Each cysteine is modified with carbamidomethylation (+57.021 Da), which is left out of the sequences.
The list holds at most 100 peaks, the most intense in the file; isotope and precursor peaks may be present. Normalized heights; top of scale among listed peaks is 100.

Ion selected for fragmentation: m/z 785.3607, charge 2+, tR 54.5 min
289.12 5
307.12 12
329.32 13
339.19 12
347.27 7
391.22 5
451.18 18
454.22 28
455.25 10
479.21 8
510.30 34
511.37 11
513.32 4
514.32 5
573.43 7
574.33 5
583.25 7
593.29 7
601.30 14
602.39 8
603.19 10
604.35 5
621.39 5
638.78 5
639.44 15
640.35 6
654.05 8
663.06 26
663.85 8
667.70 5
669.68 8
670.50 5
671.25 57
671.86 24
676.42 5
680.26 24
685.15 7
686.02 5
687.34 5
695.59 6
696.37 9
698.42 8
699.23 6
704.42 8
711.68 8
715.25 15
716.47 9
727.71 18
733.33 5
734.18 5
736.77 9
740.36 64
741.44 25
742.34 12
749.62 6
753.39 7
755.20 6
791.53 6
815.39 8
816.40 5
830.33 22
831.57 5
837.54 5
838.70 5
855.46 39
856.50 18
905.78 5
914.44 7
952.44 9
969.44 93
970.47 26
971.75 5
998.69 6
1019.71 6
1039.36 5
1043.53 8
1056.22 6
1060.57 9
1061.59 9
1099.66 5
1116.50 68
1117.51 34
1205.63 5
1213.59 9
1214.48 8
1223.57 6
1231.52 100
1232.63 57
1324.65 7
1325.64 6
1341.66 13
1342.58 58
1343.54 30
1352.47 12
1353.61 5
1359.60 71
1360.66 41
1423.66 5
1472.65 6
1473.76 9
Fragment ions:
347.27 → y3 +EAK
510.30 → y4 +Y
639.44 → y5 +E
740.36 → y6 +T
855.46 → y7 +D
969.44 → y8 +N
1116.50 → y9 +F
1231.52 → y10 +D
1359.60 → y11 +Q
680.26 → y11 2+
1472.65 → y12 +I
736.77 → y12 2+
339.19 → b3 +PIQ
454.22 → b4 +D
601.30 → b5 +F
715.25 → b6 +N
830.33 → b7 +D
1060.57 → b9 +TE
1223.57 → b10 +Y
1352.47 → b11 +E
1423.66 → b12 +A
621.39 → y5-H2O
952.44 → y8-NH3
1213.59 → y10-H2O
1341.66 → y11-H2O
1342.58 → y11-NH3
671.25 → y11-H2O 2+
583.25 → b5-H2O
698.42 → b6-NH3
914.44 → b8-NH3
1043.53 → b9-NH3
1205.63 → b10-H2O
573.43 → a5
687.34 → a6
455.25 → b4 13C
511.37 → y4 13C
640.35 → y5 13C
741.44 → y6 13C
856.50 → y7 13C
970.47 → y8 13C
1117.51 → y9 13C
1232.63 → y10 13C
1343.54 → y11-NH3 13C
1353.61 → b11 13C
1360.66 → y11 13C
Peptide candidates:
- PIQDFNDTEYEAK, probability 99%
PTMs: none; Precursor mass error: +4.7 ppm; Backbone bonds with an ion: 12 of 12; Neutral mass: 1568.707 Da

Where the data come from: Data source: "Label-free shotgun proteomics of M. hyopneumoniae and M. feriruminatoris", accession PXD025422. Species listed for the study: Mesomycoplasma hyopneumoniae 232 and Mycoplasma feriruminatoris. Conditions of this sample: strain: 232; material: cells; medium: Hayflick medium without glucose with 0.5% sodium pyruvate; time: 48 h growth. For digestion, trypsin was used. Measured on LTQ Orbitrap Velos (CID). Low-resolution MS/MS; allow 0.5 m/z on fragment masses.